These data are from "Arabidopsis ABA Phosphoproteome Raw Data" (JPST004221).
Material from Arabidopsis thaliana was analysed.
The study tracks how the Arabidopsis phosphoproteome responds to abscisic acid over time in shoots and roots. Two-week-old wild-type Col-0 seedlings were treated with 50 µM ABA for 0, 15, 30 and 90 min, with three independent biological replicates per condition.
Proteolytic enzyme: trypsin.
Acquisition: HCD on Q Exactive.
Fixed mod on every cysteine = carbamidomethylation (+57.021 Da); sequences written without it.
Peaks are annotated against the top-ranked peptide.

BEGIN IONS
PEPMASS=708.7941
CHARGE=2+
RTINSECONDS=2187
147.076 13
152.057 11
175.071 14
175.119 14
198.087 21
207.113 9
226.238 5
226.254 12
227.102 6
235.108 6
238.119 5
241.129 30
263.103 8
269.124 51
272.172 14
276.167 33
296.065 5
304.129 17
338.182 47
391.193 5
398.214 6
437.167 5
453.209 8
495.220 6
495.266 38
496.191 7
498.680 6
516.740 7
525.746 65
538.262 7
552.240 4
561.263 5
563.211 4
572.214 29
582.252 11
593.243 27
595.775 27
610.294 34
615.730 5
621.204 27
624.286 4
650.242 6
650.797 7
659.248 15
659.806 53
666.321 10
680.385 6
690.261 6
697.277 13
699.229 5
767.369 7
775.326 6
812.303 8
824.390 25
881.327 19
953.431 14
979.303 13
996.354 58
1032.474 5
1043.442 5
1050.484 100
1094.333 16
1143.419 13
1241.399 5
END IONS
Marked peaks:
  175.119 y1
  276.167 y2
  391.193 y3
  538.262 y4
  666.321 y5
  767.369 y6
  824.390 y7
  953.431 y8
  1050.484 y9
  525.746 y9++
  561.263 y10++
  296.065 b3
  1032.474 y9-H2O
  516.740 y9-H2O++
  595.775 y11-H3PO4++
  624.286 y12-H3PO4++
  198.087 b3-H3PO4
  269.124 b4-H3PO4
  495.220 b6-H3PO4
  552.240 b7-H3PO4
  1043.442 b11-H3PO4
  659.806 parent-H3PO4++
  227.102 internal PE
  235.108 internal FD-CO
  263.103 internal FD
Putative IDs:
#1 AGS[Phospho]APEGTQFDTR: 99%
Modifications: phosphorylation on S3
Calculated mass: 1415.5718 Da
Mass error: +1.3 ppm
Intensity explained: 46%
Bond coverage: 10 of 12
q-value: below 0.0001
Measured neutral mass: 1415.574 Da
Residues whose order the peaks leave open: A1-S3